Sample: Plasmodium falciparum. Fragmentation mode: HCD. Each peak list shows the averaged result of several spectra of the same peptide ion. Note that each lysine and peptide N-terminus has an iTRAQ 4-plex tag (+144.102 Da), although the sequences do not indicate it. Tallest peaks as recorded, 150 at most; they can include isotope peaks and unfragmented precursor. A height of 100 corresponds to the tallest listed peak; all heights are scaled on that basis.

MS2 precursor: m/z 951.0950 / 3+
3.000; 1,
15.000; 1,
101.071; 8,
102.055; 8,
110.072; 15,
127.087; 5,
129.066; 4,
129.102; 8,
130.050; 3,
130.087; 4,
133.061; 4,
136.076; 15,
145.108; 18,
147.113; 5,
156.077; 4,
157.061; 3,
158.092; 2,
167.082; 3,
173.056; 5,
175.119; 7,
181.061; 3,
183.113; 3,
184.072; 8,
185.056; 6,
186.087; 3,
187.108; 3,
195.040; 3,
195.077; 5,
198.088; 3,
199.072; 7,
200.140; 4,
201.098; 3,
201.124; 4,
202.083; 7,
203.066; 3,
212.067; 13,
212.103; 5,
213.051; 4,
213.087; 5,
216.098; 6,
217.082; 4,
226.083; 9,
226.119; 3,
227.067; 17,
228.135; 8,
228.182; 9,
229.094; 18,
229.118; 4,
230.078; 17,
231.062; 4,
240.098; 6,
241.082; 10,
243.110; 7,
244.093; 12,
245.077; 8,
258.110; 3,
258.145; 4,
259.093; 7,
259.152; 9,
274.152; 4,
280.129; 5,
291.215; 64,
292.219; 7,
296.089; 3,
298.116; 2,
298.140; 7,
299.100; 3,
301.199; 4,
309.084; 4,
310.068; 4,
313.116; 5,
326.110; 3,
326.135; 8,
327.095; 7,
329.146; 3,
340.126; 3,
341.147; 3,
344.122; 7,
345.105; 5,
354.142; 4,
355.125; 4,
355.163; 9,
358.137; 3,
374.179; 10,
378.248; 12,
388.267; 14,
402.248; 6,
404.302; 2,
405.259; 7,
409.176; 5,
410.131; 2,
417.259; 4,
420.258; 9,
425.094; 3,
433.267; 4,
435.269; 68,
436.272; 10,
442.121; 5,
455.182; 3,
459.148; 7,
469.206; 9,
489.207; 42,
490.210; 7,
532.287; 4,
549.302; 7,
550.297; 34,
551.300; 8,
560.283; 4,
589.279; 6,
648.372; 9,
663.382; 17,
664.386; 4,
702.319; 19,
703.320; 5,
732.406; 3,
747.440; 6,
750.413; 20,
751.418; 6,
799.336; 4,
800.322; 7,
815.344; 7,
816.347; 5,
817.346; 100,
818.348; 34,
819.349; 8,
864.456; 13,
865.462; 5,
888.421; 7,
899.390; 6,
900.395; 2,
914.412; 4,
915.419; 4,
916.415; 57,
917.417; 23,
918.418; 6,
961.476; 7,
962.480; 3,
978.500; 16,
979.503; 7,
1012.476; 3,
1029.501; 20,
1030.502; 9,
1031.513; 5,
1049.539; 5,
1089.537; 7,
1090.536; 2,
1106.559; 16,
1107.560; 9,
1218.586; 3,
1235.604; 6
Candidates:
- NDDVNDVINNDDEEGANNSLDGSK, 0.99
PTMs: only the fixed ones | Intensity explained: 71% | Bond coverage: 18 of 23
Fragment matches: [(291.22, "y1"), (378.25, "y2"), (435.27, "y3"), (550.30, "y4"), (663.38, "y5"), (750.41, "y6"), (864.46, "y7"), (978.50, "y8"), (1049.54, "y9"), (1106.56, "y10"), (1235.60, "y11"), (259.15, "b1"), (374.18, "b2"), (489.21, "b3"), (702.32, "b5"), (817.35, "b6"), (916.42, "b7"), (1029.50, "b8"), (417.26, "y3-H2O"), (532.29, "y4-H2O"), (732.41, "y6-H2O"), (961.48, "y8-NH3"), (1089.54, "y10-NH3"), (1218.59, "y11-NH3"), (799.34, "b6-H2O"), (800.32, "b6-NH3"), (899.39, "b7-NH3"), (1012.48, "b8-NH3"), (888.42, "a7"), (101.07, "internal GA-CO"), (129.07, "internal GA"), (158.09, "internal AN-CO"), (173.06, "internal DG"), (183.11, "internal SL-H2O"), (184.07, "internal NS-H2O"), (186.09, "internal AN"), (200.14, "internal IN-CO"), (201.10, "internal NN-CO"), (201.12, "internal SL"), (202.08, "internal NS"), (203.07, "internal DD-CO"), (217.08, "internal DE-CO"), (227.07, "internal DE-H2O"), (228.14, "internal IN"), (229.09, "internal NN"), (229.12, "internal LD"), (230.08, "internal ND"), (231.06, "internal DD"), (240.10, "internal EGA-H2O"), (241.08, "internal EE-H2O"), (243.11, "internal GAN"), (245.08, "internal DE"), (258.11, "internal EGA"), (259.09, "internal EE"), (329.15, "internal DVN"), (344.12, "internal NND"), (345.11, "internal NDD"), (459.15, "internal NNDD"), (102.06, "imm. E"), (145.11, "whole tag"), (292.22, "y1 isotope"), (436.27, "y3 isotope"), (490.21, "b3 isotope"), (551.30, "y4 isotope"), (664.39, "y5 isotope"), (703.32, "b5 isotope"), (751.42, "y6 isotope"), (818.35, "b6 isotope"), (819.35, "b6 2nd isotope"), (865.46, "y7 isotope"), (900.40, "b7-NH3 isotope"), (917.42, "b7 isotope"), (918.42, "b7 2nd isotope"), (962.48, "y8-NH3 isotope"), (979.50, "y8 isotope"), (1030.50, "b8 isotope"), (1031.51, "b8 2nd isotope"), (1090.54, "y10-NH3 isotope"), (1107.56, "y10 isotope")]